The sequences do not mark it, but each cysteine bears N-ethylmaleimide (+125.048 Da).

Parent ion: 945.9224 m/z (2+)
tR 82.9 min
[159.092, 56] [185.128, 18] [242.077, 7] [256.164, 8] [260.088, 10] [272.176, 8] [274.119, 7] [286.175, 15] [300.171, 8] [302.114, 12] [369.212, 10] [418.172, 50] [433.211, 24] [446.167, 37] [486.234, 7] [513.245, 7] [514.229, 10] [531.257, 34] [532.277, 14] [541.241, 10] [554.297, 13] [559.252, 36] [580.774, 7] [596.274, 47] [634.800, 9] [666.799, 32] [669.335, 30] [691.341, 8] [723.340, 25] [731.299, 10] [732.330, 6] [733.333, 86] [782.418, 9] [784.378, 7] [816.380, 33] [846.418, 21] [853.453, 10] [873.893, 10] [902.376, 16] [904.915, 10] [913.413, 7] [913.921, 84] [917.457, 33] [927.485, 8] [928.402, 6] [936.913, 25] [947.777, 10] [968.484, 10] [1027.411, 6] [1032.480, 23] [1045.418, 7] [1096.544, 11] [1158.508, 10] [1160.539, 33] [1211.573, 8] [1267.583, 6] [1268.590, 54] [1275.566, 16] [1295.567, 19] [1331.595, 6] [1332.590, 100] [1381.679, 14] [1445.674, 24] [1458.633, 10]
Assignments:
- 159.092: Imm-W
- 185.128: y(1)
- 242.077: b(3)-H2O
- 260.088: b(3)
- 272.176: int. WL-CO
- 274.119: int. DW-CO
- 286.175: y(2)
- 300.171: int. WL
- 302.114: int. DW
- 369.212: y(3)-CH4SO
- 418.172: a(4)
- 433.211: y(3)
- 446.167: b(4)
- 531.257: a(5)
- 532.277: y(4)-CH4SO
- 541.241: b(5)-H2O
- 559.252: b(5)
- 580.774: y(9)²⁺
- 596.274: y(4)
- 634.800: y(11)-CH4SO²⁺
- 666.799: y(11)²⁺
- 669.335: y(5)-CH4SO
- 691.341: y(12)-CH4SO²⁺
- 723.340: y(12)²⁺
- 731.299: b(7)
- 733.333: y(5)
- 782.418: y(6)-CH4SO
- 784.378: y(13)-CH4SO²⁺
- 816.380: y(13)²⁺
- 846.418: y(6)
- 853.453: y(7)-CH4SO
- 873.893: y(14)²⁺
- 913.921: parent-CH4SO²⁺
- 917.457: y(7)
- 936.913: parent-H2O²⁺
- 968.484: y(8)-CH4SO
- 1027.411: b(10)-H2O
- 1032.480: y(8)
- 1045.418: b(10)
- 1096.544: y(9)-CH4SO
- 1158.508: b(11)
- 1160.539: y(9)
- 1211.573: y(10)-CH4SO
- 1268.590: y(11)-CH4SO
- 1275.566: y(10)
- 1295.567: b(12)
- 1332.590: y(11)
- 1381.679: y(12)-CH4SO
- 1445.674: y(12)
- 1458.633: b(13)
Interpretation: GSDWLGDQDAIHYM(ox)TR(+10)
How sure: 99%
Monoisotopic mass: 1889.8242 Da
Error: +3.2 ppm
Share of listed intensity explained: 91%
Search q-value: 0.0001
From protein: Succinate dehydrogenase [ubiquinone] flavoprotein subunit, mitochondrial (SdhA, Q94523)
Residues: 126-141
Measured neutral mass: 1889.830 Da
Stretches of unproven order: G1-S2

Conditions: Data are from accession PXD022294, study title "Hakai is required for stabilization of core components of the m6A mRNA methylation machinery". The sample was obtained from Drosophila melanogaster. Conditions of this sample: strain: S2R+; material: cells; silac mix: Hakai knockdown (heavy) vs lacZ control knockdown (light), forward. The protease used was trypsin. Data were collected with HCD fragmentation on Q Exactive Plus.